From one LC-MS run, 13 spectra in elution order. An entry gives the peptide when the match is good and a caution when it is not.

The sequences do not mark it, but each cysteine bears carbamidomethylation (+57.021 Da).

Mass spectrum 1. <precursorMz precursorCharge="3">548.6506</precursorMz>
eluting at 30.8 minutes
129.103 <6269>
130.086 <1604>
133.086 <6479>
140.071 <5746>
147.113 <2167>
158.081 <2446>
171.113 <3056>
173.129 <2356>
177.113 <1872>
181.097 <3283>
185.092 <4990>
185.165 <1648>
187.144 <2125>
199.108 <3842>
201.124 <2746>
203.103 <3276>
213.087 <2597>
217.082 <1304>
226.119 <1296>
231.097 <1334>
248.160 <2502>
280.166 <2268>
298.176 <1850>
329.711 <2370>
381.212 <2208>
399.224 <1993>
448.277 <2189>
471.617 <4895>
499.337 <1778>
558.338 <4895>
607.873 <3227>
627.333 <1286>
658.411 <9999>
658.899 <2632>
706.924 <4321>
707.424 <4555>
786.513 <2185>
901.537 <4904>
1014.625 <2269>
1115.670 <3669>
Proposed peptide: ETPTVTIDKPISLTK via the M+1 peak
Reliability: confident, 99%
Organism: Anaerostipes caccae
Residues whose order the peaks leave open: E1-T2, P3-T4, P10-I11, S12-L13
Fragment ions: {"y_1-H2O": 129.10, "y_1-NH3": 130.09, "y_1": 147.11, "internal TP-CO": 171.11, "internal TV-CO": 173.13, "internal TP-H2O": 181.10, "internal TP": 199.11, "internal TV": 201.12, "a_2": 203.10, "b_2-H2O": 213.09, "b_2": 231.10, "y_2": 248.16, "internal PTV-H2O": 280.17, "internal PTV": 298.18, "y_6^2": 329.71, "internal TPTV": 399.22, "y_4": 448.28, "y_13^3": 471.62, "y_10^2": 558.34, "y_11^2": 607.87, "internal PTVTID": 627.33, "y_6": 658.41, "y_13^2": 706.92, "y_13^2+i": 707.42, "y_7": 786.51, "y_8": 901.54, "y_9": 1014.63, "y_10": 1115.67}

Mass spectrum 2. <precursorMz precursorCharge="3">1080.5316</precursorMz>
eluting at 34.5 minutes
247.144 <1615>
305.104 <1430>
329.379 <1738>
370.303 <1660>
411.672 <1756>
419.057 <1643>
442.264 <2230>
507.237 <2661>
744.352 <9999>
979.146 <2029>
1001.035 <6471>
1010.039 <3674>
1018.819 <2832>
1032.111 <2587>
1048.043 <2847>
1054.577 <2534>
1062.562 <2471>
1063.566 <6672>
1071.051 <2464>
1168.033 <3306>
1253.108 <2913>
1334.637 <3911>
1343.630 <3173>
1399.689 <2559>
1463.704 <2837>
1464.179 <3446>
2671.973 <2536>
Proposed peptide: IAKEEYGISLTFHHHMGTVVQDPDEVER via the M+2 peak
Reliability: tentative, 55%
Fragment ions: {"b_4": 442.26, "y_6": 744.35, "y_12": 1343.63}

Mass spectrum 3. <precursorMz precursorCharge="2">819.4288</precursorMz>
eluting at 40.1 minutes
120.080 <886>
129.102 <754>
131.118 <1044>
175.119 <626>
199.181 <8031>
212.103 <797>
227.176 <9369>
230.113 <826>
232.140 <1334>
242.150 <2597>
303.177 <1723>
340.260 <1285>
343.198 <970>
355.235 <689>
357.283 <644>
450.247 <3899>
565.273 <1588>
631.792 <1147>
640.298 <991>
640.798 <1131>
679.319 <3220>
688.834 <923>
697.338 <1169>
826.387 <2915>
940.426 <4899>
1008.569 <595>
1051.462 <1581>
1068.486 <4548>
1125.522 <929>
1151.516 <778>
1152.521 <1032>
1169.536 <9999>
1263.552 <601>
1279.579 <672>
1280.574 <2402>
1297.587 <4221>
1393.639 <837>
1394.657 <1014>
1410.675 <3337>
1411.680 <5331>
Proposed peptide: IILQTQNFNDFAGR via the M+1 peak
Reliability: confident, 99%
Organism: Anaerostipes caccae
Residues whose order the peaks leave open: none
Fragment ions: {"imm F": 120.08, "y_1": 175.12, "a_2": 199.18, "internal QT-H2O": 212.10, "b_2": 227.18, "internal QT": 230.11, "y_2": 232.14, "internal LQ": 242.15, "y_3": 303.18, "b_3": 340.26, "internal LQT": 343.20, "internal ILQ": 355.24, "y_4": 450.25, "y_5": 565.27, "y_11-H2O^2": 640.30, "y_11-H2O^2+i": 640.80, "y_6": 679.32, "y_7": 826.39, "y_8": 940.43, "y_9-NH3": 1051.46, "y_9": 1068.49, "y_10-H2O": 1151.52, "y_10-H2O+i": 1152.52, "y_10": 1169.54, "y_11-H2O": 1279.58, "y_11-NH3": 1280.57, "y_11": 1297.59, "y_12-NH3": 1393.64, "y_12": 1410.68, "y_12+i": 1411.68}

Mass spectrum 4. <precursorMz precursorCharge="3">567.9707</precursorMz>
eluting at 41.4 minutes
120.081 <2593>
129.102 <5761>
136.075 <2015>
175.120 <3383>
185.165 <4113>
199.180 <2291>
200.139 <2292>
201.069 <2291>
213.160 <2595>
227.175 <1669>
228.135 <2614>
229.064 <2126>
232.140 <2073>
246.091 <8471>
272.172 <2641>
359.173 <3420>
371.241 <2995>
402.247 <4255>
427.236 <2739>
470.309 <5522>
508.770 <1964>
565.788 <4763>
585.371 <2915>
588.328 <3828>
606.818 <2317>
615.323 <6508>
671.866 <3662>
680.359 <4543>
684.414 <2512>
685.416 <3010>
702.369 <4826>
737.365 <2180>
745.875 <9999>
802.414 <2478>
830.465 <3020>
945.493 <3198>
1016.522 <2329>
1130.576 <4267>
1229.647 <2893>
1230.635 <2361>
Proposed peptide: MNLIVNADKNWGIGR via the M+1 peak
Reliability: confident, 99%
Organism: Anaerostipes caccae
Residues whose order the peaks leave open: M1-N2, G12-I13
Fragment ions: {"y_1": 175.12, "internal IV-CO": 185.17, "internal LI-CO": 199.18, "internal NL-CO": 200.14, "internal IV": 213.16, "internal LI": 227.18, "internal NL": 228.14, "b_2-NH3": 229.06, "y_2": 232.14, "b_2": 246.09, "b_3": 359.17, "y_4": 402.25, "y_9^2": 508.77, "y_10^2": 565.79, "y_5": 588.33, "y_11-NH3^2": 606.82, "y_11^2": 615.32, "y_12^2": 671.87, "y_6": 702.37, "y_7": 830.47, "y_8": 945.49, "y_9": 1016.52, "y_10": 1130.58, "y_11": 1229.65}

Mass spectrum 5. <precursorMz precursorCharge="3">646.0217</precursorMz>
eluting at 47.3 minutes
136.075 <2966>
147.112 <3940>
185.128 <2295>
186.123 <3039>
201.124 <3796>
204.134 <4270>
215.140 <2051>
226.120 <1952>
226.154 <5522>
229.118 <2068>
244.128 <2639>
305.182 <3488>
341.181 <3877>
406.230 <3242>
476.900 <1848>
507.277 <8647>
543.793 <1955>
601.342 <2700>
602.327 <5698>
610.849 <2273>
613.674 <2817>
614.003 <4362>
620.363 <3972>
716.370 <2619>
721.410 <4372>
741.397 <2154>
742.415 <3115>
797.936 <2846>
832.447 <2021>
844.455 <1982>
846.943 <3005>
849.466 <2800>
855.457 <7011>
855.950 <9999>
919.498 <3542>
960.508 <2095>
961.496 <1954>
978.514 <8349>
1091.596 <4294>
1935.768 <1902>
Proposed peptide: PKDLFDKIEQTITTTGK via the M+1 peak
Reliability: confident, 99%
Organism: Anaerostipes caccae
Residues whose order the peaks leave open: none
Fragment ions: {"y_1": 147.11, "y_2-H2O": 186.12, "internal DL-CO": 201.12, "y_2": 204.13, "internal TI": 215.14, "b_2": 226.15, "internal DL": 229.12, "internal KD": 244.13, "y_3": 305.18, "b_3": 341.18, "y_4": 406.23, "y_5": 507.28, "b_9^2": 543.79, "b_5": 601.34, "y_6": 620.36, "b_6": 716.37, "y_7": 721.41, "y_13^2": 741.40, "y_14^2": 797.94, "y_8-NH3": 832.45, "b_7": 844.46, "y_15-NH3^2": 846.94, "y_8": 849.47, "y_15^2": 855.46, "y_16^2": 919.50, "y_9-H2O": 960.51, "y_9-NH3": 961.50, "y_9": 978.51, "y_10": 1091.60}

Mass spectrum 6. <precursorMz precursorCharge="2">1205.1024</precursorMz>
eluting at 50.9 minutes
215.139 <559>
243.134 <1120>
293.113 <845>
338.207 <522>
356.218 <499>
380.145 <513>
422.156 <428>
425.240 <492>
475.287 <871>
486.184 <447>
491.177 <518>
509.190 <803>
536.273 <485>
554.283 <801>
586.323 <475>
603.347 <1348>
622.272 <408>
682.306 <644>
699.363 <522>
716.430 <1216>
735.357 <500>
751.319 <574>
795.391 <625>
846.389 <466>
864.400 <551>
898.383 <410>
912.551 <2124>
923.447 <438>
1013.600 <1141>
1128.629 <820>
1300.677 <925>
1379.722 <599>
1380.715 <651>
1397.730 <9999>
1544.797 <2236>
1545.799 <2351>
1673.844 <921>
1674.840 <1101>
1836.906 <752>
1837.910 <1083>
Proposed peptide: ELLSEYEFPGDDTPVIQGSALK via the M+1 peak
Reliability: confident, 99%
Organism: Anaerostipes caccae
Residues whose order the peaks leave open: E1-L2, S4-E5, G10-D11, P14-V15, G18-K22
Fragment ions: {"a_2": 215.14, "b_2": 243.13, "internal EY": 293.11, "b_3-H2O": 338.21, "b_3": 356.22, "internal SEY": 380.15, "internal EYE": 422.16, "b_4-H2O": 425.24, "y_5": 475.29, "internal PGDDT": 486.18, "internal SEYE": 509.19, "b_5-H2O": 554.28, "y_6-NH3": 586.32, "y_6": 603.35, "y_14^2": 699.36, "y_7": 716.43, "b_6": 735.36, "b_7-H2O": 846.39, "b_7": 864.40, "y_9": 912.55, "y_10": 1013.60, "y_11": 1128.63, "y_13": 1300.68, "y_14-H2O": 1379.72, "y_14-NH3": 1380.72, "y_14": 1397.73, "y_15": 1544.80, "y_15+i": 1545.80, "y_16": 1673.84, "y_16+i": 1674.84, "y_17": 1836.91, "y_17+i": 1837.91}

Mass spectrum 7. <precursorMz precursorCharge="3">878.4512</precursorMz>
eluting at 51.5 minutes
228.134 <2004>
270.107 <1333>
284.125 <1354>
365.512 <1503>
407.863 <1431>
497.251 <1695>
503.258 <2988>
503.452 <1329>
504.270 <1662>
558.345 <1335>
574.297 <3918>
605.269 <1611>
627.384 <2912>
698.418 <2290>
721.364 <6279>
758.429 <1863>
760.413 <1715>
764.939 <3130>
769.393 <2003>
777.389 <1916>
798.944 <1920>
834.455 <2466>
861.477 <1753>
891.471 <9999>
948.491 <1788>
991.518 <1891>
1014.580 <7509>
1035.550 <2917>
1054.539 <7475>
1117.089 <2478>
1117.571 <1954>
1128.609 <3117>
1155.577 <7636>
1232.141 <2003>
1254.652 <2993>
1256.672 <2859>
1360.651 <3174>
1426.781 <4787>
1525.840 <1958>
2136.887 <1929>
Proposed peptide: KQGSLIAYETGETVTYGLFAAQER via the M+1 peak
Reliability: fairly confident, 90%
Organism: Anaerostipes caccae
Residues whose order the peaks leave open: K1-I6, E9-T13, A21-R24
Fragment ions: {"y_4": 503.26, "y_5": 574.30, "b_6": 627.38, "b_7": 698.42, "y_6": 721.36, "y_7": 834.46, "b_8": 861.48, "y_8": 891.47, "y_9": 1054.54, "y_10": 1155.58, "y_11": 1254.65}

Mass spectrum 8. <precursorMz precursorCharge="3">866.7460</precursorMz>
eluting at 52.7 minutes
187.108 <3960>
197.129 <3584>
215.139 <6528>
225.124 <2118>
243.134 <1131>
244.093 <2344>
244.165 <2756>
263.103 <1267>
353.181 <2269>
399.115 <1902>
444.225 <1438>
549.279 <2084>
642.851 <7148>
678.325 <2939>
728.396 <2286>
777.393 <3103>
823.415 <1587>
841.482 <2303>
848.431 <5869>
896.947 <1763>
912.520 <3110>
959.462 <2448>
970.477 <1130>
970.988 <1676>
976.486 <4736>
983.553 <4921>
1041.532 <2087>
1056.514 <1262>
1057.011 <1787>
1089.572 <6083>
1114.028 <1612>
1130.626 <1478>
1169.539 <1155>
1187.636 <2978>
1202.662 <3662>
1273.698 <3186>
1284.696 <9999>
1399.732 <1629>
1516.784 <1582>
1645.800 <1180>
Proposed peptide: EIQDGDFFENEALLQAVENCKK via the M+1 peak
Reliability: confident, 99%
Organism: Anaerostipes caccae
Residues whose order the peaks leave open: E1-I2, G5-D6, N10-E11, N19-K22
Fragment ions: {"a_2": 215.14, "b_2-H2O": 225.12, "b_2": 243.13, "internal QD": 244.09, "internal DF": 263.10, "b_3-H2O": 353.18, "y_4": 549.28, "y_5": 678.33, "y_6": 777.39, "y_14^2": 823.42, "y_7": 848.43, "y_15^2": 896.95, "y_8-NH3": 959.46, "y_16^2": 970.48, "y_8": 976.49, "y_18^2": 1056.51, "y_18^2+i": 1057.01, "y_9": 1089.57, "y_19^2": 1114.03, "y_20-NH3^2": 1169.54, "y_10": 1202.66, "y_11": 1273.70, "y_13": 1516.78, "y_14": 1645.80}

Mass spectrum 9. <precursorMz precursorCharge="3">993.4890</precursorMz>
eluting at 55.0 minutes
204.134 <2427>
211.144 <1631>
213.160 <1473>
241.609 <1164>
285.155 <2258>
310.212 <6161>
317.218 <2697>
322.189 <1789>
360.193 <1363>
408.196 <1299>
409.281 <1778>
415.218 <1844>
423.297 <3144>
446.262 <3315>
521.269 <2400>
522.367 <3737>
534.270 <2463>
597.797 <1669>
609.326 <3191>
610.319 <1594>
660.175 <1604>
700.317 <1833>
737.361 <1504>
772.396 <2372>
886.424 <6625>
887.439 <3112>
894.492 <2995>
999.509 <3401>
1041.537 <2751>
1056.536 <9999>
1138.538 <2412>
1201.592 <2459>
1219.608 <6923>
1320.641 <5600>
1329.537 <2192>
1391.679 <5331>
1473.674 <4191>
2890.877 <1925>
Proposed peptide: IPVIVGEEGM(+15.99)CTGGGLATYGINYYELGK via the M+1 peak
Reliability: confident, 99%
Organism: Anaerostipes caccae
Residues whose order the peaks leave open: I1-P2, G6-G9, C11-G15, G27-K28
Fragment ions: {"y_2": 204.13, "b_2": 211.14, "internal VI": 213.16, "internal GIN": 285.16, "b_3": 310.21, "y_3": 317.22, "internal PVIV": 409.28, "b_4": 423.30, "y_4": 446.26, "b_5": 522.37, "y_5": 609.33, "y_6": 772.40, "y_7": 886.42, "b_9": 894.49, "y_8": 999.51, "b_10": 1041.54, "y_9": 1056.54, "y_10-H2O": 1201.59, "y_10": 1219.61, "y_11": 1320.64, "y_12": 1391.68, "b_15": 1473.67}

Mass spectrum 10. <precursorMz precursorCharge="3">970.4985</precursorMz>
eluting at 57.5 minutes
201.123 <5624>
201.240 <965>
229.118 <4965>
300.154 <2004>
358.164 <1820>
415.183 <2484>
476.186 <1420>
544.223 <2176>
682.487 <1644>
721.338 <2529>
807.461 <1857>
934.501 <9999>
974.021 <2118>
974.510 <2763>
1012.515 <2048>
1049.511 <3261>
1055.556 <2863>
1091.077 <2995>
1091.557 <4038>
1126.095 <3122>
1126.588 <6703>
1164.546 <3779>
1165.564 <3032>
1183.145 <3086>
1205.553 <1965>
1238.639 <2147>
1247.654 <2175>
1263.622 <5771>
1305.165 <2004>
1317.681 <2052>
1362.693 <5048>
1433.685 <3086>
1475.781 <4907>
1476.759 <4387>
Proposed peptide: DLADELAAYGADKVIVVDDPELKEYR via the M+2 peak
Reliability: fairly confident, 90%
Organism: Anaerostipes caccae
Residues whose order the peaks leave open: D1-L2, A7-D12, K13-V14, P20-R26
Fragment ions: {"a_2": 201.12, "b_2": 229.12, "b_3": 300.15, "internal DEL": 358.16, "b_4": 415.18, "b_5": 544.22, "y_7": 934.50, "y_8": 1049.51, "y_20^2": 1126.10, "y_20^2+i": 1126.59, "y_9": 1164.55, "b_12": 1205.55, "y_22-NH3^2": 1238.64, "y_10": 1263.62, "y_11": 1362.69, "y_12": 1475.78}

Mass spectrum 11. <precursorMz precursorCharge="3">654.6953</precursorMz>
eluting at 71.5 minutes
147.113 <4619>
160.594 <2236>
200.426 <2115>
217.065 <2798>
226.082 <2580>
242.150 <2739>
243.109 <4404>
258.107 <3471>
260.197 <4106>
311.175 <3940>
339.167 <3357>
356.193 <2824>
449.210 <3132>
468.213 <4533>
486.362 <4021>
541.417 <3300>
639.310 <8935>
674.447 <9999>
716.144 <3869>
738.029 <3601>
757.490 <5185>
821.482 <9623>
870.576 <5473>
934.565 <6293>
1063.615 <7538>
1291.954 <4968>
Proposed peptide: QNIEATLQEIM(+15.99)STLILK via the M+1 peak
Reliability: confident, 99%
Organism: Anaerostipes caccae
Residues whose order the peaks leave open: Q1-N2, E4-Q8, S12-T13
Fragment ions: {"y_1": 147.11, "b_2-NH3": 226.08, "internal LQ": 242.15, "b_2": 243.11, "internal QE": 258.11, "y_2": 260.20, "b_3-NH3": 339.17, "b_3": 356.19, "internal IM(+15.99)ST": 449.21, "b_4-NH3": 468.21, "y_4": 486.36, "b_6-H2O": 639.31, "y_6": 674.45, "y_7": 821.48, "y_8": 934.57, "y_9": 1063.62}

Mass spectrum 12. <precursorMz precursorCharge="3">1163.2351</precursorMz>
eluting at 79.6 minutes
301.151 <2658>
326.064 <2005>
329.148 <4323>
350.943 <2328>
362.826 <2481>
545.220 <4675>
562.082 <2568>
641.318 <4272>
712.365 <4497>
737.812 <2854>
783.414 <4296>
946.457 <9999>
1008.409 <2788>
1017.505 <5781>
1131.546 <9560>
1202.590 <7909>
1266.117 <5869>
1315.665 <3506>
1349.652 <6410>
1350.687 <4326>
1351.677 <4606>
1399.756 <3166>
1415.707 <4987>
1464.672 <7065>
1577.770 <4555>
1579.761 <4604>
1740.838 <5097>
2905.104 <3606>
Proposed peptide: DNVTDLEAVNFGTLKEYLDFANAYAAYTTTR via the M+1 peak
Reliability: leaning, 70%
Other possibilities: DNVTDLEAVN(+0.98)FGTLKEYLDFANAYAAYTTTR (doubtful, 20%)
Organism: Anaerostipes caccae
Fragment ions, taking the likeliest candidate: {"a_3": 301.15, "b_3": 329.15, "b_5": 545.22, "y_5": 641.32, "y_6": 712.37, "y_7": 783.41, "y_8": 946.46, "y_9": 1017.51, "y_10": 1131.55, "y_11": 1202.59, "y_12": 1349.65, "y_24^2": 1350.69, "y_13": 1464.67, "y_14": 1577.77, "y_28^2": 1579.76, "y_15": 1740.84}

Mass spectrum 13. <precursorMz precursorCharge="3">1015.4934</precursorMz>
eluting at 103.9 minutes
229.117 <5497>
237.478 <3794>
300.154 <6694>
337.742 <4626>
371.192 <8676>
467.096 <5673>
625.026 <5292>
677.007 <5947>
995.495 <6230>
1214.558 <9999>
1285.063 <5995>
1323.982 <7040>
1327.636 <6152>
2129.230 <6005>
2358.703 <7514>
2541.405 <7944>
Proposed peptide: DLAAIAMSYGYVYVAQISMGADYNQTVK via the M+2 peak
Reliability: tentative, 55%
Fragment ions: {"b_2": 229.12, "b_3": 300.15, "b_4": 371.19, "y_9": 995.50, "y_24-H2O^2": 1327.64}

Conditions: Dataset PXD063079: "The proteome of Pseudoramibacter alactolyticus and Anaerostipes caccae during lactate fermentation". The study's record names Anaerostipes caccae and Pseudoramibacter alactolyticus. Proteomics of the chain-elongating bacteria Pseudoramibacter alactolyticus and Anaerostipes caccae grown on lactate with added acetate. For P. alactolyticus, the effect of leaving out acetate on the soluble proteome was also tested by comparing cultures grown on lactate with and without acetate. Experimental condition: material: cells; time: mid-exponential phase. Proteolysis was carried out with trypsin. Instrument = Q Exactive; fragmentation = HCD.